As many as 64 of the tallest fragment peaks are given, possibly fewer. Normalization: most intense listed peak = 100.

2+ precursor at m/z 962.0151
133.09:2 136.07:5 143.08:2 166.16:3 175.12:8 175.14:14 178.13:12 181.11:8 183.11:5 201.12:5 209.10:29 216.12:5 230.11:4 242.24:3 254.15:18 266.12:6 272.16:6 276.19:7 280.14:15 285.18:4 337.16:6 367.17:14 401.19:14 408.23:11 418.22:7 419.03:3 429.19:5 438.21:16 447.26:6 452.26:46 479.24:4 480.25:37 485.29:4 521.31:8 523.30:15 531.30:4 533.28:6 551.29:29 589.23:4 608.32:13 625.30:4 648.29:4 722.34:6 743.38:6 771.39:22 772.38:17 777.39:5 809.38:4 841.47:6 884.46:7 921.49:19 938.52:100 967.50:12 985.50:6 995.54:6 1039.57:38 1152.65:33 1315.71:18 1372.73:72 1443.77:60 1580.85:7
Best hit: ISAAHAGYLTPPNVIWGR (confident)
Mods: none
Backbone bonds with an ion: 13 of 17
Observed mass: 1922.016 Da
Specificity: one end was not made by the enzyme
Residues whose order the peaks leave open: I1-S2, P12-V14, W16-G17
Labelled peaks:
y1: 175.12
y3: 418.22
y4: 531.30
y7: 841.47
y8: 938.52
y9: 1039.57
y10: 1152.65
y11: 1315.71
y12: 1372.73
y13: 1443.77
y14: 1580.85
b2: 201.12
b3: 272.16
b5: 480.25
b6: 551.29
b7: 608.32
b9: 884.46
b10: 985.50
y3-NH3: 401.19
y8-NH3: 921.49
b2-H2O: 183.11
b3-H2O: 254.15
b6-H2O: 533.28
b10-H2O: 967.50
a5: 452.26
a6: 523.30
internal AA: 143.08
internal AH-CO: 181.11
internal AH: 209.10
internal SAA: 230.11
internal HAG: 266.12
internal AAH: 280.14
internal AHAG: 337.16
internal SAAH: 367.17
internal HAGY: 429.19
internal PPNVI: 521.31
Imm-Y: 136.07

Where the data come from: The proteins underwent trypsin digestion. Peptides were fragmented with HCD.